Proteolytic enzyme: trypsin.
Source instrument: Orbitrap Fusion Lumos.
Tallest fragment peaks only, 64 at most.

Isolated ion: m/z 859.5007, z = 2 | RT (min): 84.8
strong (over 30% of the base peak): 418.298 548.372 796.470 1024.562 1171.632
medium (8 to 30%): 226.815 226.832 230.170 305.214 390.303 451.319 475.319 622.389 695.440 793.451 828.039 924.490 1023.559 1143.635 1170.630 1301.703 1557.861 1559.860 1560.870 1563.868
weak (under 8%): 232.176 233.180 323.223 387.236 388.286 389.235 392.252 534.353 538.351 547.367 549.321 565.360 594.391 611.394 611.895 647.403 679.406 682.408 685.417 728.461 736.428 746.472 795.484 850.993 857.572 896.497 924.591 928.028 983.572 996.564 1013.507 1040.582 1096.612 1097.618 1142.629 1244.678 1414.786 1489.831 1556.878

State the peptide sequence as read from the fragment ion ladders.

Since the precursor at m/z 859.5007 has charge 2+, its neutral mass is 1716.987 Da.

Take water plus a proton (19.018) as the start and read the y series from the C-terminus:
y1 451.319: +432.301 = K(+304.21)
y2 548.372: +97.053 = P
y3 695.440: +147.068 = F
y? 1096.612: +401.172 = residues left unassigned
Delta (MH+ - last y): 621.38 = residues left unassigned

Starting from a proton (1.007), the b series reads from the N-terminus:
b1 418.298: +417.291 = L/I with the terminal +304.21
b2 475.319: +57.021 = G
b3 622.389: +147.070 = F
b4 679.406: +57.017 = G
b5 736.428: +57.022 = G
b6 793.451: +57.023 = G
b7 924.490: +131.039 = M
b8 1023.559: +99.069 = V
b9 1170.630: +147.071 = F
Final b -> MH+ less water: 529.35 = a mass that would fit K(+304.21) + P

The spectrum matches (+304.21)-LGFGGGMVFPK(+304.21), whose calculated mass is 1716.988 Da. Note that the steps do not separate L from I.

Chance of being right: 0.99
Peaks accounted for:
305.214,tag ion
390.303,a(1)
418.298,b(1)
451.319,y(1)
475.319,b(2)
548.372,y(2)
594.391,a(3)
622.389,b(3)
679.406,b(4)
695.440,y(3)
736.428,b(5)
793.451,b(6)
850.993,prec-NH3++
896.497,a(7)
924.490,b(7)
1023.559,b(8)
1024.562,b(8) isotope
1096.612,y(8)
1142.629,a(9)
1170.630,b(9)